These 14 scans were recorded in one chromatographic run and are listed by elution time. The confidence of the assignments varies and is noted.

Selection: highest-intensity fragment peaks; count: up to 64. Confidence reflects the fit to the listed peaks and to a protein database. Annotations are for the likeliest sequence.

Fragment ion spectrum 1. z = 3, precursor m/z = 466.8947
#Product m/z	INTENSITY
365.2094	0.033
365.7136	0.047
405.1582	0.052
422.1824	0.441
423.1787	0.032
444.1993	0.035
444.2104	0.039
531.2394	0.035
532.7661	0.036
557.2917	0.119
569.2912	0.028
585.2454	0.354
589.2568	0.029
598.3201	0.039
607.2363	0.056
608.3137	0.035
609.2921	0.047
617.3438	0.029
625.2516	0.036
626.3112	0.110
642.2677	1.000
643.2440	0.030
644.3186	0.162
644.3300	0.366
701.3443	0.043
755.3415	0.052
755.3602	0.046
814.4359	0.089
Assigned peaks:
y5 642.2677
y3 422.1824
b6 644.3300
y4 585.2454
b5 557.2917
b6-H2O 626.3112
b8 814.4359
y3-NH3 405.1582
y6 755.3415
b4 444.2104
b10++ 532.7661
y5-NH3 625.2516
Candidate: GKED[Methyl]LSLGYSC[Carbamidomethyl]R
Estimated probability: 50%
Alternatives: GKE[Methyl]DLSLGYSC[Carbamidomethyl]R (30%); GK[Methyl]EDLSLGYSC[Carbamidomethyl]R (10%)
These differ only in where the modification sits.

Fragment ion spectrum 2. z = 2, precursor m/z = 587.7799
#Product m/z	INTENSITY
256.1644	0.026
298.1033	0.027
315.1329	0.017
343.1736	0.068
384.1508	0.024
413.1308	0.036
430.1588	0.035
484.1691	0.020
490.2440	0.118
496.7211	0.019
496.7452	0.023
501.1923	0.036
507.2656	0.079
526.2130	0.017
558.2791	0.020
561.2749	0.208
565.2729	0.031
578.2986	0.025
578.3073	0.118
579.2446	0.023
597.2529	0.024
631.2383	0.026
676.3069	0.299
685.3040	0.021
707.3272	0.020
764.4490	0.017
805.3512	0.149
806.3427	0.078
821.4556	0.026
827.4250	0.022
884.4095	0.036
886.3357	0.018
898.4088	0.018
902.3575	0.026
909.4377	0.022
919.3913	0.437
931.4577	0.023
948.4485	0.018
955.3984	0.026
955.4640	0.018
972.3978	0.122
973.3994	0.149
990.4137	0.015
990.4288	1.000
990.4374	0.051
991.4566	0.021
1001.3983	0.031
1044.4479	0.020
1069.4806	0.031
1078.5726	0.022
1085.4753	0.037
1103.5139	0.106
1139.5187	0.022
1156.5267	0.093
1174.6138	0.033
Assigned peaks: -
Candidate: no peptide assigned

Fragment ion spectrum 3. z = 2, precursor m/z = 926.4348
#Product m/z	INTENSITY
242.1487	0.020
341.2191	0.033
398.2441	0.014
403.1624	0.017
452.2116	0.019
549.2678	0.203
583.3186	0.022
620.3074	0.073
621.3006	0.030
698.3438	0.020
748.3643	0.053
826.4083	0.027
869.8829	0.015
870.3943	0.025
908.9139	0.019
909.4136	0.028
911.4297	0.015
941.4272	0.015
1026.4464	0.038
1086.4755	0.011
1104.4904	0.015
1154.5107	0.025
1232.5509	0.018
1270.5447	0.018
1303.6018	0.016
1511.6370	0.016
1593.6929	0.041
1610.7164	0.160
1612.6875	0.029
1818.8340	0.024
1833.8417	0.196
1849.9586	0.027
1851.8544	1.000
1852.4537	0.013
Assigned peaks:
p 1851.8544
y4 549.2678
y14 1610.7164
y5 620.3074
y6 748.3643
y14-NH3 1593.6929
y8 1026.4464
b3 341.2191
b8 826.4083
y9 1154.5107
b6 583.3186
b7 698.3438
b2 242.1487
y3 452.2116
b11 1232.5509
int. PSW[Dioxidation] 403.1624
b12 1303.6018
y13 1511.6370
b10 1104.4904
y15++ 869.8829
y7 911.4297
b9 941.4272
b4 398.2441
b10-H2O 1086.4755
Candidate: IQVGNADQDYQAPSW[Dioxidation]K
Estimated probability: 90%
Molecular formula: C80H118N22O29 | Monoisotopic mass: 1850.8435 Da

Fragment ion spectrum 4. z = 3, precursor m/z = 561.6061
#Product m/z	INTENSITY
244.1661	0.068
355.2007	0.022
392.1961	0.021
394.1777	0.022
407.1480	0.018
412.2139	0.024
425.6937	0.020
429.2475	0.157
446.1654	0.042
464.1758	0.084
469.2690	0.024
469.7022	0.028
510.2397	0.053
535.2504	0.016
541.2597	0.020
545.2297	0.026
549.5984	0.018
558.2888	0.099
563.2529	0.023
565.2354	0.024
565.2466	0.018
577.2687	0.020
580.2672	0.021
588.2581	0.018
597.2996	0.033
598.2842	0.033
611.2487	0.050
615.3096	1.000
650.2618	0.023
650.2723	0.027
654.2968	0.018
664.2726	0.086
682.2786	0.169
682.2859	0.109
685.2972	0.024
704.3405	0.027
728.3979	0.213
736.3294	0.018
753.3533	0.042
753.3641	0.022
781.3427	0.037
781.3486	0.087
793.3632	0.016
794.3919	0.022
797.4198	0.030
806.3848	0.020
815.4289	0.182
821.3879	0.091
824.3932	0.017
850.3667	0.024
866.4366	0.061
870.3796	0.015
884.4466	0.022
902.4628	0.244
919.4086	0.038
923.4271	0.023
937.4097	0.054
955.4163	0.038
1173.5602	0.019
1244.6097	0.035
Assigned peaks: -
Candidate: no reliable match

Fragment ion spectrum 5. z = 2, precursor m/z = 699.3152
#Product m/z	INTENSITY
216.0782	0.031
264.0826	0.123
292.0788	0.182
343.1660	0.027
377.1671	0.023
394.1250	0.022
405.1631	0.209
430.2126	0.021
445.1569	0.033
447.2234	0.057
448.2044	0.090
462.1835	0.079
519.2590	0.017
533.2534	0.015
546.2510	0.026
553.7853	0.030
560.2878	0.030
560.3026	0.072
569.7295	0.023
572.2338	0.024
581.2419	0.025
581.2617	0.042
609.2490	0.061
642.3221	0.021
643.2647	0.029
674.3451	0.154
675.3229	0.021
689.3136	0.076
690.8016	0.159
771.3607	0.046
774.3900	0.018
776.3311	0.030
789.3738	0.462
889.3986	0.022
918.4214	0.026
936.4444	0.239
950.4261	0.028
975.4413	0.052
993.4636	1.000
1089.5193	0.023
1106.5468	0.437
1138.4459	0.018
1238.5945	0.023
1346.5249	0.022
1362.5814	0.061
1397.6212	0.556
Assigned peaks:
y9 993.4636
p 1397.6212
y7 789.3738
y10 1106.5468
y8 936.4444
b3 405.1631
b2 292.0788
p-NH3++ 690.8016
y6 674.3451
a2 264.0826
b4 462.1835
y5 560.3026
b5 609.2490
y4 447.2234
y9-H2O 975.4413
y7-H2O 771.3607
a5 581.2617
y10++ 553.7853
y8-H2O 918.4214
y10-NH3 1089.5193
a3 377.1671
Candidate: C[Carbamidomethyl]MLGFN[Deamidated]NINDAK
Estimated probability: 85%
Alternatives: C[Carbamidomethyl]MLGFNN[Deamidated]INDAK (10%)
These differ only in where the modification sits.
Molecular formula: C58H92N16O20S2 | Monoisotopic mass: 1396.6115 Da

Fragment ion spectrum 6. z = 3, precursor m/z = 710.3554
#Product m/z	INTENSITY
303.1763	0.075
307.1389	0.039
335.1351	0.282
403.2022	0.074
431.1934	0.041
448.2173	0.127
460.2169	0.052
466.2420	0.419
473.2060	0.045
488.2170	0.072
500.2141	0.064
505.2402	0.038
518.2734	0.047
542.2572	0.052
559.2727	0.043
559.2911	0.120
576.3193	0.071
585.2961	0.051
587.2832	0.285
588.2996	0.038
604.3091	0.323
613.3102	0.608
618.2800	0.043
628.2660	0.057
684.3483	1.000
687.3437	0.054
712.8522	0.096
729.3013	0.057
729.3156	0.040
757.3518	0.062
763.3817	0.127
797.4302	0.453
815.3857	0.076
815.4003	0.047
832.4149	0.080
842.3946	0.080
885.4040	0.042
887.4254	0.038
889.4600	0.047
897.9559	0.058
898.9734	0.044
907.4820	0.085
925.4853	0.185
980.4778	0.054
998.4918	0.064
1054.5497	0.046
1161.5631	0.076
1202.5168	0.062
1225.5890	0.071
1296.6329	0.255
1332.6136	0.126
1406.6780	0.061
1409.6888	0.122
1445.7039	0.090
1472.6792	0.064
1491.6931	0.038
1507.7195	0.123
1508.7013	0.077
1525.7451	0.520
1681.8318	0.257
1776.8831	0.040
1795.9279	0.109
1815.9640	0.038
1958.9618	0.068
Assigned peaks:
y5 684.3483
y4 613.3102
y13 1525.7451
y6 797.4302
y3 466.2420
b6 604.3091
b6-NH3 587.2832
b3 335.1351
y15 1681.8318
y11 1296.6329
y7 925.4853
y13++ 763.3817
b4 448.2173
b13 1332.6136
y13-H2O 1507.7195
y12++ 712.8522
b14 1445.7039
y15-H2O++ 832.4149
y13-NH3 1508.7013
y2 303.1763
b5-NH3 488.2170
y10 1225.5890
y16++ 897.9559
b7-H2O 687.3437
b8-H2O 815.4003
y16-NH3++ 889.4600
b4-NH3 431.1934
y16-H2O 1776.8831
a3 307.1389
b5 505.2402
b9-NH3 887.4254
Candidate: GNYIGVTQAN[Deamidated]GQQLAFYQR
Estimated probability: 90%
Alternatives: GNYIGVTQANGQ[Deamidated]QLAFYQR (5%)
These differ only in where the modification sits.
Molecular formula: C94H141N27O30 | Monoisotopic mass: 2128.0338 Da

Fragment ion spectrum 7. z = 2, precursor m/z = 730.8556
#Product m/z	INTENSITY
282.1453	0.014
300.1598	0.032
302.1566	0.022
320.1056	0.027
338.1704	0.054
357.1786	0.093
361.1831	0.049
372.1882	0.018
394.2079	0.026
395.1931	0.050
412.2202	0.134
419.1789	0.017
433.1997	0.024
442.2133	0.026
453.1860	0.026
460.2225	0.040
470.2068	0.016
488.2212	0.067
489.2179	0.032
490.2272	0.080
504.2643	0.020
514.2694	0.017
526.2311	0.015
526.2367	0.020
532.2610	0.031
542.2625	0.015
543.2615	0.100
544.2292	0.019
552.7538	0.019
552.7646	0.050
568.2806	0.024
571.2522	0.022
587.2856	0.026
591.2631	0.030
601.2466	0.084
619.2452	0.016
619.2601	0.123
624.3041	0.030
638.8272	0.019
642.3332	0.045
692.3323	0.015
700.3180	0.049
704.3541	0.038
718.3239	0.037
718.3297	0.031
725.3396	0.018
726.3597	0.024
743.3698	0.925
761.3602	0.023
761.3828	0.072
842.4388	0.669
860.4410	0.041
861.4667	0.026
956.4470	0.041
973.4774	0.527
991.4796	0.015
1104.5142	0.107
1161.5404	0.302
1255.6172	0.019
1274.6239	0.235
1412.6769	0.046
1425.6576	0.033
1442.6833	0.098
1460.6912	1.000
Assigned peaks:
p 1460.6912
y7 743.3698
y8 842.4388
y9 973.4774
y11 1161.5404
y12 1274.6239
b6 619.2601
y10 1104.5142
b4 357.1786
b6-H2O 601.2466
y4 490.2272
b5 488.2212
y10++ 552.7646
b7-H2O 700.3180
y3 361.1831
y9-NH3 956.4470
a5 460.2225
b7 718.3239
b3 300.1598
a6 591.2631
int. LGM 302.1566
y7++ 372.1882
int. GMMV 419.1789
b5-H2O 470.2068
b3-H2O 282.1453
Candidate: GELGMMVGT[Dehydrated]LEEGR
Estimated probability: 70%

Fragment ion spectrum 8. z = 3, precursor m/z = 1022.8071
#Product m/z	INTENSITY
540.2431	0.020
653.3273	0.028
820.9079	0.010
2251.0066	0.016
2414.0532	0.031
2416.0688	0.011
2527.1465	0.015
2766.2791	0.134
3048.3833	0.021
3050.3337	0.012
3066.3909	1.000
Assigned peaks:
p 3066.3909
y24 2766.2791
y20 2414.0532
b8 653.3273
b7 540.2431
y19 2251.0066
y21 2527.1465
Candidate: GGGEPAAIYFDNSQTGW[Dioxidation]YLGM[Oxidation]DKDGQLK
Estimated probability: 30%

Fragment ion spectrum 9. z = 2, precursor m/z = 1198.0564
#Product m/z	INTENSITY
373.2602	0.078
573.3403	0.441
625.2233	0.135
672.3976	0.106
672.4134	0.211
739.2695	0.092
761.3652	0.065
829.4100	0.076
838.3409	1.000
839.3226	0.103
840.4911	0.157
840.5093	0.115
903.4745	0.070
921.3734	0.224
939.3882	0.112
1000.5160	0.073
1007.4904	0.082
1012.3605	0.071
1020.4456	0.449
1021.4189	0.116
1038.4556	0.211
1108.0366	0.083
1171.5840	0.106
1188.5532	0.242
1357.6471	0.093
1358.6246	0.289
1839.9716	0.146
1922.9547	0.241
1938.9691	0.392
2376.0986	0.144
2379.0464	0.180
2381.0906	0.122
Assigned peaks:
b8 838.3409
b10-H2O 1020.4456
y5 573.3403
y19 1938.9691
b9-H2O 921.3734
b10 1038.4556
y8 840.4911
b6 625.2233
b10-NH3 1021.4189
b9 939.3882
y11 1171.5840
y6 672.3976
y13 1357.6471
b7 739.2695
y3 373.2602
y9 1000.5160
Candidate: C[Pyro-carbamidomethyl]PDTPANVTVDANGC[Carbamidomethyl]PAVAEVVR
Estimated probability: 70%

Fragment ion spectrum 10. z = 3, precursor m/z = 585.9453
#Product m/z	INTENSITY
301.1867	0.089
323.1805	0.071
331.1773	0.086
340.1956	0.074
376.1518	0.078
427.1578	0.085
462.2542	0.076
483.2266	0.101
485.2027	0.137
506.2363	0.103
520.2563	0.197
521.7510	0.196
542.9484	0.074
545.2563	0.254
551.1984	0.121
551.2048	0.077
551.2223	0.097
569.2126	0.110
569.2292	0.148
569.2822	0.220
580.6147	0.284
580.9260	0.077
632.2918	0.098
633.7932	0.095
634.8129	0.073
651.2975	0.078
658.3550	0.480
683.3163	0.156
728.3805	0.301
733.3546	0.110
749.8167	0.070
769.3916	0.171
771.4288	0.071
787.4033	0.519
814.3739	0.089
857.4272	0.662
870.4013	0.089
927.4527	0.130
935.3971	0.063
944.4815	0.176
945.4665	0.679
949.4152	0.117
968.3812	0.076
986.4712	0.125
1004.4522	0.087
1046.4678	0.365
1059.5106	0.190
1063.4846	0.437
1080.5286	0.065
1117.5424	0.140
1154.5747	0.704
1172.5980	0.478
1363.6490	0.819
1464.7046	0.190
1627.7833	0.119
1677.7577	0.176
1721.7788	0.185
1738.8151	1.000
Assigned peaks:
y13 1363.6490
y5 545.2563
y14 1464.7046
y15 1627.7833
y9++ 483.2266
y12++ 633.7932
y3 301.1867
y15++ 814.3739
b3-NH3 376.1518
b9-NH3 968.3812
y7 771.4288
Candidate: QYTPGFPGDLIEDGPK + a sodium ion in place of a proton (+21.982 Da) (site open)
Estimated probability: 90%

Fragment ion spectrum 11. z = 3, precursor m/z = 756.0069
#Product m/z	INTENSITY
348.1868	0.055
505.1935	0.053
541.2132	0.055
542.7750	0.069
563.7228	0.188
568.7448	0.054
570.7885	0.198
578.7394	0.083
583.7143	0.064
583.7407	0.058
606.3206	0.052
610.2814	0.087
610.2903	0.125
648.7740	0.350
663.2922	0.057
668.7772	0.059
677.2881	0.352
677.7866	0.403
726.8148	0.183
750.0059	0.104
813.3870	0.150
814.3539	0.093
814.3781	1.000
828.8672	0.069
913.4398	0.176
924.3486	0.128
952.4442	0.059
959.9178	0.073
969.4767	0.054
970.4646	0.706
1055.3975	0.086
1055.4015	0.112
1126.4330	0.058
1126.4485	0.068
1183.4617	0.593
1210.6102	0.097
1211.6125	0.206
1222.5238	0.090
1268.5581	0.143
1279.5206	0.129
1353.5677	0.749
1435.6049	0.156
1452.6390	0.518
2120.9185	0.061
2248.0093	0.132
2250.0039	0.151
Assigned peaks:
y8 814.3781
b13 1353.5677
y10 970.4646
b11 1183.4617
b14 1452.6390
b13++ iso1 677.7866
b13++ 677.2881
b12++ 648.7740
y13 1211.6125
y12++ 570.7885
b10++ 563.7228
b14++ 726.8148
y9 913.4398
b14-NH3 1435.6049
b12-NH3 1279.5206
b8 924.3486
b9 1055.4015
p-H2O+++ 750.0059
y6 610.2814
b18++ 959.9178
b16++ 828.8672
b11-NH3++ 583.7143
b13-NH3++ 668.7772
y10-H2O 952.4442
b10 1126.4330
y4 348.1868
Candidate: DNGHQGEWMAGLGVGFN[Deamidated]FGGSK
Estimated probability: 85%
Molecular formula: C99H140N28O32S | Monoisotopic mass: 2264.9909 Da

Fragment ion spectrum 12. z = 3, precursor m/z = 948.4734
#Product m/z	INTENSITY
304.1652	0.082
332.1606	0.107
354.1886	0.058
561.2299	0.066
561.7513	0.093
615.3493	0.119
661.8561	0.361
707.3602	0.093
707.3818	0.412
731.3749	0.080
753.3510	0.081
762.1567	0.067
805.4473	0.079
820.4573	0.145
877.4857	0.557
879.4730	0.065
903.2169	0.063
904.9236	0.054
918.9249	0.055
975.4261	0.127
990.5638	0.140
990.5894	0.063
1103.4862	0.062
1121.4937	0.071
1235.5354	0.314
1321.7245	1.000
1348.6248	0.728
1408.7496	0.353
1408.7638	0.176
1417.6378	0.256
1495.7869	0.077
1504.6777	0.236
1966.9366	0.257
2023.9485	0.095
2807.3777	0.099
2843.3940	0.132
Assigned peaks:
y13 1321.7245
b13 1348.6248
y9 877.4857
y7 707.3818
y14 1408.7496
b12 1235.5354
b19 1966.9366
b14-H2O 1417.6378
b15-H2O 1504.6777
y8 820.4573
y10 990.5638
p 2843.3940
int. PAYIGL 615.3493
int. PAY 332.1606
b20 2023.9485
y15 1495.7869
b11 1121.4937
b11-H2O 1103.4862
y7++ 354.1886
Candidate: FAVGDGT[Dehydrated]QDTFNLSSPAYIGLPTSGAFK
Estimated probability: 10%
Alternatives: FAVGDGTQDT[Dehydrated]FNLSSPAYIGLPTSGAFK (10%); FAVGD[Dehydrated]GTQDTFNLSSPAYIGLPTSGAFK (10%); FAVGDGTQD[Dehydrated]TFNLSSPAYIGLPTSGAFK (10%)
These differ only in where the modification sits.

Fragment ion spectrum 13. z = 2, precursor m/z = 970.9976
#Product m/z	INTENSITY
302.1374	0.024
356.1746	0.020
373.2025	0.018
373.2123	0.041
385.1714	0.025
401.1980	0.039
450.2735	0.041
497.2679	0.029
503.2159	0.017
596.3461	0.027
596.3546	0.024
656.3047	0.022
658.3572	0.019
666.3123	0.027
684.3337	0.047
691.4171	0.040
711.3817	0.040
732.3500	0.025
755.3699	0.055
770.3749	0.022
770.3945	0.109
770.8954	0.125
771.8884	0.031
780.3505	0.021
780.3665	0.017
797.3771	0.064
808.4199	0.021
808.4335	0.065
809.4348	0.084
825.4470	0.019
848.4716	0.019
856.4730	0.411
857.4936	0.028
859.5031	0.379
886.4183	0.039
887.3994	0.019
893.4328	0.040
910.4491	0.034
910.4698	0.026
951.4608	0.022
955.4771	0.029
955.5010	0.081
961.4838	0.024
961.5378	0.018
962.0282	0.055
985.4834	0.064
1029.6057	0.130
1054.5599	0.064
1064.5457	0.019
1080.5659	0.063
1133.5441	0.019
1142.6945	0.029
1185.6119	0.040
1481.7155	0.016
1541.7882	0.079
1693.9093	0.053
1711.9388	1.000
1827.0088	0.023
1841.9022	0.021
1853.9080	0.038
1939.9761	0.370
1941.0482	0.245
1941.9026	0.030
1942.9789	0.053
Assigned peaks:
p 1939.9761
y14++ iso1 770.8954
y14++ 770.3945
y8 iso1 809.4348
y9 955.5010
y8 808.4335
b9 985.4834
y10 1054.5599
b7 755.3699
b6 684.3337
a4 373.2123
y11 1185.6119
y7 711.3817
b8 886.4183
b4 401.1980
y6 596.3546
p-H2O++ 961.4838
b3 302.1374
Candidate: VSDVPWAMVFPN[Deamidated]GGPLPR at M+1
Estimated probability: 40%

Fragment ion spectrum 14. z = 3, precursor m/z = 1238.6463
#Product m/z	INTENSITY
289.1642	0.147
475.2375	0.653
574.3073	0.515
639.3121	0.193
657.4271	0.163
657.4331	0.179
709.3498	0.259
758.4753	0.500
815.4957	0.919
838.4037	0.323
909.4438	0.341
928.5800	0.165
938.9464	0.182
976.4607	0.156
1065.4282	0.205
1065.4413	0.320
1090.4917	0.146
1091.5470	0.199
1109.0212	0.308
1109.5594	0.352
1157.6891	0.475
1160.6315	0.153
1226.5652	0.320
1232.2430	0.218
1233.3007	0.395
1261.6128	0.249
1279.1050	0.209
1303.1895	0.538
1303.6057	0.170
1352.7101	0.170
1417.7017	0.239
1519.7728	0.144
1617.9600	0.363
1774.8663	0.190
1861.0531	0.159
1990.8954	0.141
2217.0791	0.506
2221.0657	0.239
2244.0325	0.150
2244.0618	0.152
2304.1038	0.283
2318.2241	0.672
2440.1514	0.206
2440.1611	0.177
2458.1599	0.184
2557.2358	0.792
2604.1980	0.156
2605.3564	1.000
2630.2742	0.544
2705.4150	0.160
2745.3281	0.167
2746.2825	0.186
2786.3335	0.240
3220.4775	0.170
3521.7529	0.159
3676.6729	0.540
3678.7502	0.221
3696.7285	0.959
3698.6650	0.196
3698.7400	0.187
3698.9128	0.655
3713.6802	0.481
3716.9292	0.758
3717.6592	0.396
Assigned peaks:
y25 2605.3564
y9 815.4957
b23 2557.2358
y23 2318.2241
y25++ 1303.1895
y8 758.4753
y13 1157.6891
y17 1617.9600
b11 1109.5594
b9 909.4438
b8 838.4037
b26 2786.3335
b22-H2O 2440.1514
b11-H2O 1091.5470
b6 639.3121
b22 2458.1599
y26++ 1352.7101
y10 928.5800
y7 657.4271
y19 1861.0531
b20 2244.0325
Candidate: NADPQLAQATVTWNQNTN[Deamidated]QFTLVGATIGTGVLAVAK
Estimated probability: 40%
Alternatives: NADPQLAQATVTWN[Deamidated]QNTNQFTLVGATIGTGVLAVAK (20%); NADPQLAQATVTWNQN[Deamidated]TNQFTLVGATIGTGVLAVAK (15%); NADPQLAQATVTWNQNTNQ[Deamidated]FTLVGATIGTGVLAVAK (5%)
These differ only in where the modification sits.

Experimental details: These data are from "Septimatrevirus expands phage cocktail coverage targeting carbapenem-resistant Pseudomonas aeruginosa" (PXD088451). Digestion was done with trypsin. Instrument of acquisition: timsTOF HT.